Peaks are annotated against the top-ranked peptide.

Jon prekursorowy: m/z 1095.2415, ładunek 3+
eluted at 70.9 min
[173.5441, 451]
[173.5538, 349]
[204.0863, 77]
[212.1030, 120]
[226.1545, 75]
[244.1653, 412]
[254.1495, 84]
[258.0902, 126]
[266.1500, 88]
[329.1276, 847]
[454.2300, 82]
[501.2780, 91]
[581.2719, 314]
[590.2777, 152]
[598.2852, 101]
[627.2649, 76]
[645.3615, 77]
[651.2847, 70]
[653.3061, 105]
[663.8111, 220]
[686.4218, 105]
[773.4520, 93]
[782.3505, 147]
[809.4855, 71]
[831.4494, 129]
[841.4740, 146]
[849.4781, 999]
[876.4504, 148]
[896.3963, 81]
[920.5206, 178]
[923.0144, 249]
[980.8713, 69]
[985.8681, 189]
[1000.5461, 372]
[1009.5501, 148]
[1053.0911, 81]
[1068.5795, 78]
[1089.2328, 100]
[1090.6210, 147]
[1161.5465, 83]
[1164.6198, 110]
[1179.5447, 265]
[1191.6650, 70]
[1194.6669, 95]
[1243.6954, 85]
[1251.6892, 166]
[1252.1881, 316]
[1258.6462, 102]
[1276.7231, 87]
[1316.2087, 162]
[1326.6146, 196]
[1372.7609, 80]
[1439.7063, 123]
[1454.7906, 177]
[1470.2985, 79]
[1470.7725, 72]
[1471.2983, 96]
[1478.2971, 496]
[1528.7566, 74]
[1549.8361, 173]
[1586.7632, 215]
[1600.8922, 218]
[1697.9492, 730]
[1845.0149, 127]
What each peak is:
mz,ion
244.17,y2
1276.72,y11
1600.89,y14
1697.95,y15
849.48,y15^2
1845.01,y16
923.01,y16^2
1053.09,y18^2
1194.67,y21^2
1251.69,y23^2
1316.21,y24^2
1372.76,y25^2
1478.30,y27^2
985.87,y27^3
1009.55,y28^3
258.09,b2
329.13,b3
653.31,b6
782.35,b7
896.40,b9
1179.54,b12
1326.61,b13
1439.71,b14
1586.76,b15
226.15,y2-H2O
1161.55,b12-H2O
1089.23,precursor-H2O^3
212.10,internal-PN
266.15,internal-PAP
454.23,internal-PNLE
1252.19,y23^2 M+1
Putative peptide: C[+57.0215]PAPNLEGGPSVFIFPPNIKDVLM[+31.9898]ISLTPK
Certainty: 0.30
Alternatives: PC[+57.0215]APNLEGGPSVFIFPPNIKDVLM[+31.9898]ISLTPK, 0.10
Neutral mass: 3282.703 Da

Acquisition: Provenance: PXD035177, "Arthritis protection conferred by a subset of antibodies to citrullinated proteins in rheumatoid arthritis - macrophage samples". The sample material stems from Mus musculus. The digestion used trypsin. Which instrument and fragmentation? Orbitrap Fusion Lumos and HCD.